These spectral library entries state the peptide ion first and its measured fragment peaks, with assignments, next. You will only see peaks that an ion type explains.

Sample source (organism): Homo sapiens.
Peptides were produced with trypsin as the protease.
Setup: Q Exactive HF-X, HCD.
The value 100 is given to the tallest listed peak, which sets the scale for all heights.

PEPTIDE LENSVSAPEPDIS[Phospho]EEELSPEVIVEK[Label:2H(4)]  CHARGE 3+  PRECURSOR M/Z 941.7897
213.088   17 int PD; 215.140   17 a(2); 227.103   37 int PE; 243.135   23 b(2); 280.181   18 y(2); 326.172   27 int PDI; 379.250   26 y(3); 409.256   16 y(7)++;
426.200   21 b(4)-H2O; 444.210   16 b(4); 492.334   24 y(4); 525.269   23 b(5)-H2O; 683.340   16 b(7)-H2O; 684.325   16 b(7)-NH3; 701.348   15 b(7); 817.499   97 y(7);
899.969   100 y(16)-H3PO4++; 904.530   100 y(8); 1013.016   51 y(18)-H3PO4++; 1017.615   42 y(9); 1146.666   36 y(10); 1275.698   19 y(11); 1798.932   17 y(16)-H3PO4
Reliability: high

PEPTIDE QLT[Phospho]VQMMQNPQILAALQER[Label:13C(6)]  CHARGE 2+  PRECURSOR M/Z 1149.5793
242.151   10 b(2); 325.187   17 b(3)-H3PO4; 359.174   9 int VQM; 423.169   9 b(3); 424.258   14 b(4)-H3PO4; 438.243   15 y(3); 505.207   11 b(4)-NH3; 551.327   17 y(4);
552.321   8 b(5)-H3PO4; 622.362   23 y(5); 633.261   11 b(5)-NH3; 693.401   27 y(6); 764.313   10 b(6)-NH3; 806.485   32 y(7); 919.574   12 y(8); 1144.682   100 y(10);
1258.725   48 y(11); 1386.781   30 y(12); 1517.826   34 y(13); 1648.859   34 y(14); 1776.922   37 y(15)
Reliability: high

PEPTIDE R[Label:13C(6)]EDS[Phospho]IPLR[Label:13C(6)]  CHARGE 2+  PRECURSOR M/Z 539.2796
374.251   4 y(3)-NH3; 391.277   8 y(3); 407.200   8 b(3); 476.221   9 b(4)-H3PO4; 490.291   100 precursor-H3PO4++; 504.363   5 y(4); 573.386   6 y(5)-H3PO4; 589.306   13 b(5)-H3PO4;
688.412   2 y(6)-H3PO4; 799.446   4 b(7)-H3PO4; 817.451   3 y(7)-H3PO4
Reliability: high